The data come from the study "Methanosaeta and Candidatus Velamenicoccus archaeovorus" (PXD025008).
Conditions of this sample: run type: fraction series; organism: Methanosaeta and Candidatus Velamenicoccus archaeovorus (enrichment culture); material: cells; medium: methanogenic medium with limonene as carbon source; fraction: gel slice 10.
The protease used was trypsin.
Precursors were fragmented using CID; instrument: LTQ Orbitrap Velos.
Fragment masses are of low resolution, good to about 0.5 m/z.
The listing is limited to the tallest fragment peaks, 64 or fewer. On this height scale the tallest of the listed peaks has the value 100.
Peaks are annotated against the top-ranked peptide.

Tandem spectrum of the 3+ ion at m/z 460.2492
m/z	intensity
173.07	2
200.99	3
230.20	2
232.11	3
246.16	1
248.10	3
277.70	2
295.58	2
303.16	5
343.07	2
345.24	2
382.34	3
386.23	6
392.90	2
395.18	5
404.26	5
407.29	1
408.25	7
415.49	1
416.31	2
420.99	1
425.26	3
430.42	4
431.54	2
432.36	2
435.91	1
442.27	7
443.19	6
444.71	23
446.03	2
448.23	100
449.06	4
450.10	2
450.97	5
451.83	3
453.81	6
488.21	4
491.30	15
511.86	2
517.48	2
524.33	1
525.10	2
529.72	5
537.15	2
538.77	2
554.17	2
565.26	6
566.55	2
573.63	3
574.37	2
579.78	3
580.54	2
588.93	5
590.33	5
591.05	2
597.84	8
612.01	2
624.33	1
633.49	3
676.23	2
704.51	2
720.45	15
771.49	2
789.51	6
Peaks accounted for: y2+ +GR 232.11, y3+ +A 303.16, y4+ +T 404.26, y5+ +S 491.30, y6+ +V 590.33, y11++ 597.84, y12++ +A 633.49, b7+ 789.51, b7++ 395.18, b8++ +V 444.71
Ranking:
1. LAQDFTLVSTAGR, 0.99
Calculated mass: 1377.7252 Da
Error: +0.4 ppm
Share of listed intensity explained: 23%
Bond coverage: 7 of 12
Neutral mass: 1377.726 Da
Order not fixed by the main ion series: Q3-L7, G12-R13